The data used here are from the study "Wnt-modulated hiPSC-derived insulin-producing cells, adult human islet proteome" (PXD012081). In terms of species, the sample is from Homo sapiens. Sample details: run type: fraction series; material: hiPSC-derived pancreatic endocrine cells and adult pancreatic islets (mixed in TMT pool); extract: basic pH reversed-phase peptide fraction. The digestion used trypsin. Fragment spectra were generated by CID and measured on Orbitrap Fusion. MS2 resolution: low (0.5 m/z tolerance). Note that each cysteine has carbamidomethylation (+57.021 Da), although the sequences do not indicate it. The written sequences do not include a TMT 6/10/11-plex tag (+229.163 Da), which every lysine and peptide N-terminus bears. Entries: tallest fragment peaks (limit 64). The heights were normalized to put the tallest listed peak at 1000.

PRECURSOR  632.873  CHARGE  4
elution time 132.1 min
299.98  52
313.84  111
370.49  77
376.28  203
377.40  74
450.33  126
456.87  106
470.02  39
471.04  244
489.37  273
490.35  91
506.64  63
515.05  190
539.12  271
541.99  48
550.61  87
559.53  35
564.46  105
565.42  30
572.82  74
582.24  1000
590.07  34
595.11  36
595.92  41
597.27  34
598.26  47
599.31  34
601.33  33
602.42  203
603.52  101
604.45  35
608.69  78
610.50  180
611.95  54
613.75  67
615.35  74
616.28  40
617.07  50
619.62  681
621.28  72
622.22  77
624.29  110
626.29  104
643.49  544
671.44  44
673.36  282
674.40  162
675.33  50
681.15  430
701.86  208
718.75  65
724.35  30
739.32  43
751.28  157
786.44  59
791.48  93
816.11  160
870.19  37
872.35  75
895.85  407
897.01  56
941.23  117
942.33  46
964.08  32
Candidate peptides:
1. ATSHICEVEKEIALLK, 0.99
Formula: C104[13C]12H197N24[15N]3O32S; Matched intensity: 52%; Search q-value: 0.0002; Protein: CAP-Gly domain-containing linker protein 2 (CLIP2, Q9UDT6); Residues: 385-400; Protein's organism: Homo sapiens; Residues the ladder does not order: A1-H4, E9-I12
Peak identities: b4(2+) at 313.84; y1 at 376.28; y1 M+1 at 377.40; b6(2+) at 450.33; y2 at 489.37; y2 M+1 at 490.35; b7(2+) at 515.05; b8(2+) at 564.46; y3 at 602.42; y3 M+1 at 603.52; b12(3+) at 619.62; b4 at 626.29; b13(3+) at 643.49; y4 at 673.36; y4 M+1 at 674.40; y13(3+) or b14(3+) at 681.15; y8(2+) at 701.86; y9(2+) at 751.28; y11(2+) at 895.85; b13(2+) at 964.08